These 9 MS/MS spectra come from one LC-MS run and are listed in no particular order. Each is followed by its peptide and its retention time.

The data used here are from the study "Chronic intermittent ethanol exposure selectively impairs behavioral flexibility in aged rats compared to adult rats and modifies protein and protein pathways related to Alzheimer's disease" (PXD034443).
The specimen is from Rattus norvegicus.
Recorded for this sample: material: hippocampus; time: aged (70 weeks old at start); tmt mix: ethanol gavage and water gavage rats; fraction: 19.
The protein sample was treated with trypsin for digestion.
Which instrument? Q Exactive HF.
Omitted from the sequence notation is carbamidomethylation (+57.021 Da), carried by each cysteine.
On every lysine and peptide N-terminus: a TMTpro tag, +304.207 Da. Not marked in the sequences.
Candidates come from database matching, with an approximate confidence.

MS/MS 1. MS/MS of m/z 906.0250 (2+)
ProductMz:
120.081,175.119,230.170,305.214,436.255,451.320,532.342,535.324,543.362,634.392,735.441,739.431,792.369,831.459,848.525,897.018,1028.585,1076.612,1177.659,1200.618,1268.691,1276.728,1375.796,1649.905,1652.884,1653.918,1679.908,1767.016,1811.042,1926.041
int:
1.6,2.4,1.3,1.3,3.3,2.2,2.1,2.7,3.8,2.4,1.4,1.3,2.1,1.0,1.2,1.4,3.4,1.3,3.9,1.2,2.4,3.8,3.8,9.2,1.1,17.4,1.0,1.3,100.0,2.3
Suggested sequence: MVVTLTFGDVVAVR
Probability: 0.99
Assignments: imm(F) at 120.081; y1 at 175.119; cleaved tag at 305.214; b1 at 436.255; b2 at 535.324; y5 at 543.362; b3 at 634.392; b4 at 735.441; b5 at 848.525; prec-H2O²⁺ at 897.018; y10 at 1076.612; y11 at 1177.659; b9 at 1268.691; y12 at 1276.728; y13 at 1375.796; prec at 1811.042
RT (min): 96.9

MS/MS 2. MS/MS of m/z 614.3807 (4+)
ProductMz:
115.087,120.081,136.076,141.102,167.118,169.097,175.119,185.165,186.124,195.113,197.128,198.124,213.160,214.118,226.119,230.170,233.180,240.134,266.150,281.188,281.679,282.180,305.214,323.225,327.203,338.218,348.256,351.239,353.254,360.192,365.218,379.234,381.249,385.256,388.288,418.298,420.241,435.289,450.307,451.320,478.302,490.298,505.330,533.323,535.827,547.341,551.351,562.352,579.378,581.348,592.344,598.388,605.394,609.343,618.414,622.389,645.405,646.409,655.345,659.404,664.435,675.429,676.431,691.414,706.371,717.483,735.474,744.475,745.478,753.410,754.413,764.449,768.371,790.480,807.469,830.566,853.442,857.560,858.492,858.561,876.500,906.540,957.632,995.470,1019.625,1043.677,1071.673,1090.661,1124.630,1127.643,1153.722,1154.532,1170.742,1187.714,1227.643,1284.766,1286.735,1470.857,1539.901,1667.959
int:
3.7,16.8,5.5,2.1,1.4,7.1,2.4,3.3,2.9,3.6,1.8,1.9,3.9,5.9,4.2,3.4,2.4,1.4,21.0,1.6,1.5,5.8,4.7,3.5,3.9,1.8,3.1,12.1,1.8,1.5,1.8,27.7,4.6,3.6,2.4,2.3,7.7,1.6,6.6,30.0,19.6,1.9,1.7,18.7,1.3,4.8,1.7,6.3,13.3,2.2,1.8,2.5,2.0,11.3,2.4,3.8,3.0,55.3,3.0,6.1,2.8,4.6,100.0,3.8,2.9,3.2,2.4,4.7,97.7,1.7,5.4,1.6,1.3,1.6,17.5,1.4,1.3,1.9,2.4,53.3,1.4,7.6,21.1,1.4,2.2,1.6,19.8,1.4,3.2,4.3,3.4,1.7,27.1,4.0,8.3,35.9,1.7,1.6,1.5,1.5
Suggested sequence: DIIVIVNVPPAIVMPQK
Probability: 0.99
Assignments: int. PA-CO at 141.102; int. PP-CO at 167.118; int. PA at 169.097; int. IV-CO at 185.165; int. VN-CO at 186.124; int. PP at 195.113; int. VP at 197.128; int. PQ-CO at 198.124; int. IV at 213.160; int. VN at 214.118; int. PQ at 226.119; int. PPA at 266.150; y2-NH3²⁺ at 281.679; int. PAI at 282.180; cleaved tag at 305.214; int. IVN at 327.203; int. VPPA at 365.218; int. PPAI at 379.234; int. PAIV at 381.249; b1 at 420.241; y1 at 451.320; int. PPAIV at 478.302; a2 at 505.330; b2 at 533.323; y2-NH3 at 562.352; y2 at 579.378; int. PPAIVM at 609.343; a3 at 618.414; b3 at 646.409; y3-NH3 at 659.404; y3 at 676.431; a4 at 717.483; b4 at 745.478; y4 at 807.469; a5 at 830.566; b5 at 858.561; y5 at 906.540; b6 at 957.632; y6 at 1019.625; a7 at 1043.677; b7 at 1071.673; y7 at 1090.661; b8-NH3 at 1153.722; b8 at 1170.742; y8 at 1187.714; y9 at 1284.766
RT (min): 100.0

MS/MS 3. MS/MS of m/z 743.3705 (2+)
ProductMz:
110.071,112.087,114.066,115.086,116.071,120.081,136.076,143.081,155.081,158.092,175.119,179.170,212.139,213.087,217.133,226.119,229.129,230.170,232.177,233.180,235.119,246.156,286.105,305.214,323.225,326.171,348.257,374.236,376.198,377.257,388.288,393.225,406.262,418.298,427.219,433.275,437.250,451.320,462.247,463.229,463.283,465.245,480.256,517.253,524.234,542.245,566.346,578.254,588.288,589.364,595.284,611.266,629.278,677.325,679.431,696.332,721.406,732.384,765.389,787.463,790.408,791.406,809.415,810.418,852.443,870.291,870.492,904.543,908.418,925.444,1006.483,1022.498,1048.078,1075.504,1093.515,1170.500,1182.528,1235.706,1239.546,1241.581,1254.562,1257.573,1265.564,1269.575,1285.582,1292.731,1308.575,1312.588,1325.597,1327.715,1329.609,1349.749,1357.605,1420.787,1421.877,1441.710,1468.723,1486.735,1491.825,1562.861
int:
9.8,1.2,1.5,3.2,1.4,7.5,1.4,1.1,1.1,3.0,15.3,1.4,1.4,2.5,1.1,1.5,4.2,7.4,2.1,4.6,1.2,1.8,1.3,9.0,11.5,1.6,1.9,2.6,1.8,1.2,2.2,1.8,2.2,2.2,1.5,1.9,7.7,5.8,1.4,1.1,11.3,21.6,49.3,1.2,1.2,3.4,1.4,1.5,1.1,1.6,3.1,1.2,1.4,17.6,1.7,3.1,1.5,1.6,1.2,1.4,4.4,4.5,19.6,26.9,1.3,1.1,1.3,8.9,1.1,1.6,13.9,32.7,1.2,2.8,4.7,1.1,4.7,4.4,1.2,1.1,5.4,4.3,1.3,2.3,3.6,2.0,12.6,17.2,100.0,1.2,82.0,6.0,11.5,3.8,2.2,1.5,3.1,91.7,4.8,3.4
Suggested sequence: CPDLTDSFAR
Probability: 0.99
Assignments: imm(R-NH3) at 112.087; imm(F) at 120.081; y1-NH3 at 158.092; y1 at 175.119; y2-NH3 at 229.129; y2 at 246.156; cleaved tag at 305.214; int. PDL at 326.171; y3-NH3 at 376.198; y3 at 393.225; int. PDLT at 427.219; a1 at 437.250; y4-H2O at 462.247; y4-NH3 at 463.229; b1 at 465.245; y4 at 480.256; int. PDLTD at 542.245; y5-NH3 at 578.254; y5 at 595.284; int. PDLTDS at 629.278; b3 at 677.325; y6 at 696.332; b4 at 790.408; y7-H2O at 791.406; y7 at 809.415; b6 at 1006.483; b7-H2O at 1075.504; b7 at 1093.515
RT (min): 55.5

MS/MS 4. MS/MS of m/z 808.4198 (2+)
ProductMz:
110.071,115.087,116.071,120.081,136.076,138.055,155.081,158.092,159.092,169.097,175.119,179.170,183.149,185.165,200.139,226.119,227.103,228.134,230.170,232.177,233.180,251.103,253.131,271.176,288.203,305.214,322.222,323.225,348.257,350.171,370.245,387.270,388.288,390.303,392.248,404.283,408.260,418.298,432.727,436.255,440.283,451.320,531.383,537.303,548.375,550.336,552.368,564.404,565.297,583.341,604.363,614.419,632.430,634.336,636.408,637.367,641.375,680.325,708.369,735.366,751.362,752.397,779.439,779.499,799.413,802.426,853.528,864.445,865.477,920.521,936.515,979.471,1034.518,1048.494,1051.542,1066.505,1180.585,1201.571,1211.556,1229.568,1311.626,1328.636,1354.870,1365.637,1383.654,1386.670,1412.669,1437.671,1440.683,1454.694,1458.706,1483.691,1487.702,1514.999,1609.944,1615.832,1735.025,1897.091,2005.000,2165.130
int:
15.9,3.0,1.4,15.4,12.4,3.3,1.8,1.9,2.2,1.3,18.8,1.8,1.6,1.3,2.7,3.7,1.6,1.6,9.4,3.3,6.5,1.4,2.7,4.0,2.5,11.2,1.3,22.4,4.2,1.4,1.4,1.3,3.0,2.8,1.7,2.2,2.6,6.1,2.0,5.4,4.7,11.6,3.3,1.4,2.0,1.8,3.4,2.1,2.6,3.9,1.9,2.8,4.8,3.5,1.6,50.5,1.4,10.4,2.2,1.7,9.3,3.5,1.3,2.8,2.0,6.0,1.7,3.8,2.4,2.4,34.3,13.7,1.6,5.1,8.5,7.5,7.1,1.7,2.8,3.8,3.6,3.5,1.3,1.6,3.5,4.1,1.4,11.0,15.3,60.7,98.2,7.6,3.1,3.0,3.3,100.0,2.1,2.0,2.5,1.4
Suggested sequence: MEDALDSYVIR
Probability: 0.99
Assignments: imm(Y) at 136.076; y1-NH3 at 158.092; y1 at 175.119; y2-NH3 at 271.176; y2 at 288.203; cleaved tag at 305.214; int. SYV at 350.171; y3-NH3 at 370.245; y3 at 387.270; a1 at 408.260; b1 at 436.255; a2 at 537.303; y4 at 550.336; b2 at 565.297; y5 at 637.367; b3 at 680.325; y6-NH3 at 735.366; b4 at 751.362; y6 at 752.397; prec-H2O²⁺ at 799.413; b5 at 864.445; y7 at 865.477; y8 at 936.515; b6 at 979.471; y9-NH3 at 1034.518; b7-H2O at 1048.494; y9 at 1051.542; b7 at 1066.505; y10 at 1180.585; a8 at 1201.571; b8-H2O at 1211.556; b8 at 1229.568; b9 at 1328.636; prec at 1615.832
RT (min): 76.6

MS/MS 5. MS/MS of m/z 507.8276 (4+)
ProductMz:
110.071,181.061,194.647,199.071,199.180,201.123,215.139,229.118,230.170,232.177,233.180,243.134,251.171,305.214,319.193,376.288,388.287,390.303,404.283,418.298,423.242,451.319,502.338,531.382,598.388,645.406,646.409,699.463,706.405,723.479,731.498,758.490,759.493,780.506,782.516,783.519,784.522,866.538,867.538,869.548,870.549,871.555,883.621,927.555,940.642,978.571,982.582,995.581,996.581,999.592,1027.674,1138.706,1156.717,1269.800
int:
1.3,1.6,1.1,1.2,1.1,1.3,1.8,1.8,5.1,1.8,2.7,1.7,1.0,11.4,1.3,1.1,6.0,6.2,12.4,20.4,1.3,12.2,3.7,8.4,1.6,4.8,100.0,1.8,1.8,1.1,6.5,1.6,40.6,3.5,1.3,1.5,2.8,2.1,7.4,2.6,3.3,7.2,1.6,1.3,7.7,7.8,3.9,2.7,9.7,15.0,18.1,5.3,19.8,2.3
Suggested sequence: ILDLIESGKK
Probability: 0.99
Assignments: int. LD-CO at 201.123; int. IE-CO at 215.139; int. LD at 229.118; int. IE at 243.134; cleaved tag at 305.214; a1 at 390.303; b1 at 418.298; y1 at 451.319; b2 at 531.382; b3 at 646.409; int. ESGK at 706.405; a4 at 731.498; b4 at 759.493; y2 at 883.621; y3 at 940.642; y4 at 1027.674; y5-H2O at 1138.706; y5 at 1156.717; y6 at 1269.800
RT (min): 80.6

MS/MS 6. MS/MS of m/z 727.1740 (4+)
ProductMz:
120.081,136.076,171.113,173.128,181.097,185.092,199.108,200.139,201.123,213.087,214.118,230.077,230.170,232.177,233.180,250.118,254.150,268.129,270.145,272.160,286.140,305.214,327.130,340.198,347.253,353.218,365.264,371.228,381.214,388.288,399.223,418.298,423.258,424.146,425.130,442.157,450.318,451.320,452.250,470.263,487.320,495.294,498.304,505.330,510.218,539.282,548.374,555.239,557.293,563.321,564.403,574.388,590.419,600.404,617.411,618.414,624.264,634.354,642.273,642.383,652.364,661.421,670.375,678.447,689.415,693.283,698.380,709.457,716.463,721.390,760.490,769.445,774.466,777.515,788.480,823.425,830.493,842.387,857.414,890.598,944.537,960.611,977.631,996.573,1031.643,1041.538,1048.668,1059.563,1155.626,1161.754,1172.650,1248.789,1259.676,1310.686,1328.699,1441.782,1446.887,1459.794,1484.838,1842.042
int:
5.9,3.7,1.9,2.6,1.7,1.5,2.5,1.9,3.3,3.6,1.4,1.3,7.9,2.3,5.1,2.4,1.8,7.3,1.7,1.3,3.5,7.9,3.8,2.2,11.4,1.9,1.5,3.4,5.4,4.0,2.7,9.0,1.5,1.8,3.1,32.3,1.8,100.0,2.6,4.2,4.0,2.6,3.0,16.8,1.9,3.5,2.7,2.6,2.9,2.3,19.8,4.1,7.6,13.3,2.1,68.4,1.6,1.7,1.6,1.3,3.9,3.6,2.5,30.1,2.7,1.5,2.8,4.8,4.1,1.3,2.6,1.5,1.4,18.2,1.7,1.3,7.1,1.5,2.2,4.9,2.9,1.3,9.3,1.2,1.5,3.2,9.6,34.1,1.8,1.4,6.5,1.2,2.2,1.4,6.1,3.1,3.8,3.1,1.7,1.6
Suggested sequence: LSIPDNDLSSLPTSIASLVNLK
Probability: 0.99
Assignments: int. PT-CO at 171.113; int. SI-CO at 173.128; int. PT-H2O at 181.097; int. PD-CO at 185.092; int. PT at 199.108; int. SI at 201.123; int. PD at 213.087; int. VN at 214.118; int. DN at 230.077; int. SIA-H2O at 254.150; int. PTS-H2O at 268.129; int. SIA at 272.160; int. PTS at 286.140; cleaved tag at 305.214; int. PDN at 327.130; int. ASLV at 371.228; int. SLPT at 399.223; b1 at 418.298; int. PDND at 442.157; y1 at 451.320; int. PTSIA at 470.263; b2-H2O at 487.320; b2 at 505.330; int. PDNDL at 555.239; int. PTSIAS at 557.293; y2 at 564.403; a3 at 590.419; b3-H2O at 600.404; b3 at 618.414; int. PDNDLS at 642.273; y3-NH3 at 661.421; y3 at 678.447; y4-NH3 at 760.490; y4 at 777.515; b5 at 830.493; y5 at 890.598; b6 at 944.537; y6-NH3 at 960.611; y6 at 977.631; y7-NH3 at 1031.643; y7 at 1048.668; b7 at 1059.563; b8-NH3 at 1155.626; y8 at 1161.754; b8 at 1172.650; y9 at 1248.789; b9 at 1259.676; b10-H2O at 1328.699; b11-H2O at 1441.782; y11 at 1446.887; b11 at 1459.794
RT (min): 105.3

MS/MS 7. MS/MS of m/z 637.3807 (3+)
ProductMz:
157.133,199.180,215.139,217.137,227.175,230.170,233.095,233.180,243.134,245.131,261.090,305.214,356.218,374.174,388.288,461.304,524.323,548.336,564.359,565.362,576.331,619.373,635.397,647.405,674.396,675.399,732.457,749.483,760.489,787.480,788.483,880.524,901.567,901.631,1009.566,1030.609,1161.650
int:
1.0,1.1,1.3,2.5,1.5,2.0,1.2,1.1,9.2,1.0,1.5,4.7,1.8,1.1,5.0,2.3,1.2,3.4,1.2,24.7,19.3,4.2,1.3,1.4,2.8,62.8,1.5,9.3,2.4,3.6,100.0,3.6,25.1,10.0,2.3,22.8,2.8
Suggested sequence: GVDVIIEMLANK
Probability: 0.99
Assignments: int. II-CO at 199.180; int. IE-CO at 215.139; int. ML-CO at 217.137; int. II at 227.175; int. EM-CO at 233.095; int. IE at 243.134; int. ML at 245.131; int. EM at 261.090; cleaved tag at 305.214; int. IIE at 356.218; int. IEM at 374.174; b2 at 461.304; a3 at 548.336; y2 at 565.362; b3 at 576.331; y3-NH3 at 619.373; a4 at 647.405; b4 at 675.399; y4-NH3 at 732.457; y4 at 749.483; a5 at 760.489; b5 at 788.483; y5 at 880.524; b6 at 901.567; y6 at 1009.566; b7 at 1030.609; b8 at 1161.650
RT (min): 103.4

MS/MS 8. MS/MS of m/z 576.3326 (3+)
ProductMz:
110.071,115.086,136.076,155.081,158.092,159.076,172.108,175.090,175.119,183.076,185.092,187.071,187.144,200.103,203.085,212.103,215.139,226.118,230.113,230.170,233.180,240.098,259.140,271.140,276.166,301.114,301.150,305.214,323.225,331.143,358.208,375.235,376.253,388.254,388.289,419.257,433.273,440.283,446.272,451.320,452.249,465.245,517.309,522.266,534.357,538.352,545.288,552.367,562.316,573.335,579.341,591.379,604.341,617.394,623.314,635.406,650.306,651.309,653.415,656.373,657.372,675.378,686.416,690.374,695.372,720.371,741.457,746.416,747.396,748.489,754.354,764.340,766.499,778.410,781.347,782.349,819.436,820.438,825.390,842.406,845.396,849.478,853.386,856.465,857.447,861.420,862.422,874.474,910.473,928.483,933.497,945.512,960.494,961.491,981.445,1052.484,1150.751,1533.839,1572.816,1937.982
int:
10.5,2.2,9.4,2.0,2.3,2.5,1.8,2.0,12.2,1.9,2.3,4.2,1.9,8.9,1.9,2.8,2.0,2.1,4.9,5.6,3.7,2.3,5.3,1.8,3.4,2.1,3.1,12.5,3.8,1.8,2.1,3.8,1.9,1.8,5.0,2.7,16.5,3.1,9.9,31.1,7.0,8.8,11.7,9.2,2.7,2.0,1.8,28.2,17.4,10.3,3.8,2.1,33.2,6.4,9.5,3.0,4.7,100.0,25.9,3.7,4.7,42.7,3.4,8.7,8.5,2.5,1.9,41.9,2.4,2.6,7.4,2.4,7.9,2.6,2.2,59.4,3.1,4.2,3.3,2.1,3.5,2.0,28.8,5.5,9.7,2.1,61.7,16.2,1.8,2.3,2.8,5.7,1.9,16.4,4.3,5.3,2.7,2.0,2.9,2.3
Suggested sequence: QEQGDVLTTK
Probability: 0.99
Assignments: int. QGD at 301.114; cleaved tag at 305.214; b1 at 433.273; y1 at 451.320; y2-H2O at 534.357; b2-NH3 at 545.288; y2 at 552.367; b2 at 562.316; y3-H2O at 635.406; y3 at 653.415; b3 at 690.374; b4 at 747.396; y4-H2O at 748.489; y4 at 766.499; b5-NH3 at 845.396; b5 at 862.422; a6 at 933.497; b6 at 961.491
Further peaks fit a co-eluting peptide: CGEMAQAASAAVTR (3+), giving y1 at 175.119; y2 at 276.166; y3 at 375.235; y4 at 446.272; y5 at 517.309; b2 at 522.266; y6 at 604.341; b3 at 651.309; y7 at 675.378; y8 at 746.416; b4 at 782.349; b5 at 853.386; y9 at 874.474; y10 at 945.512; b6 at 981.445; b7 at 1052.484
RT (min): 44.6

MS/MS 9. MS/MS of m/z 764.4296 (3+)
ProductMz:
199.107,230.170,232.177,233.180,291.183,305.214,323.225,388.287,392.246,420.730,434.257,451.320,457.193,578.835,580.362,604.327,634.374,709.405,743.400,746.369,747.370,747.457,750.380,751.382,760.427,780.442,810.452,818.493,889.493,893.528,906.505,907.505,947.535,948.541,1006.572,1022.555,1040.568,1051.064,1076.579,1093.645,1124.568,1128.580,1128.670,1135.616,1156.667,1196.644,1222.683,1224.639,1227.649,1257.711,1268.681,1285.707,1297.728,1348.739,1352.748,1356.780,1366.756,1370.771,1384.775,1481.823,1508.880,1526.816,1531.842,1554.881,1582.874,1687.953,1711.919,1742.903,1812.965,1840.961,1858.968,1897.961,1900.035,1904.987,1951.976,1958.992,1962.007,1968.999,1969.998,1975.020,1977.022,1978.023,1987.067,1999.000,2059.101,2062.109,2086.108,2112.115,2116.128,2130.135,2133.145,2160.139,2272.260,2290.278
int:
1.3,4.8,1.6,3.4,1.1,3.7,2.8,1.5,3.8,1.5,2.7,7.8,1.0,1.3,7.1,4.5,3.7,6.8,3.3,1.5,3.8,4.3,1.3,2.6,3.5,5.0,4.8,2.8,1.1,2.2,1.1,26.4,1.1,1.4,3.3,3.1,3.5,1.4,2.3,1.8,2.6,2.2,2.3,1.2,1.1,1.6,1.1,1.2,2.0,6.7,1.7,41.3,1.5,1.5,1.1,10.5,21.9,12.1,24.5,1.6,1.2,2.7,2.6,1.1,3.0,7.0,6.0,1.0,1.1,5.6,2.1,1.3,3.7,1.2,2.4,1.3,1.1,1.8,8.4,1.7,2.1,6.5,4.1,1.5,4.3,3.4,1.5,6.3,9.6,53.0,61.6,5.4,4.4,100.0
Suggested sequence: SPDRPLSVEVPTEEK
Probability: 0.99
Assignments: cleaved tag at 305.214; b1 at 392.246; b5-NH3²⁺ at 420.730; y1 at 451.320; int. PTEE at 457.193; b8²⁺ at 578.835; y2 at 580.362; b3 at 604.327; y3 at 709.405; b4-NH3 at 743.400; b4 at 760.427; y4 at 810.452; y5-H2O at 889.493; y5 at 907.505; y6 at 1006.572; b7-NH3 at 1040.568; a8 at 1128.670; y7 at 1135.616; b8 at 1156.667; a9 at 1257.711; b9-NH3 at 1268.681; b9 at 1285.707; a10 at 1356.780; b10-H2O at 1366.756; b10 at 1384.775; b11 at 1481.823; y11 at 1531.842; a12 at 1554.881; b12 at 1582.874; y12 at 1687.953; b13 at 1711.919; a14 at 1812.965; b14 at 1840.961; y14 at 1900.035
RT (min): 53.0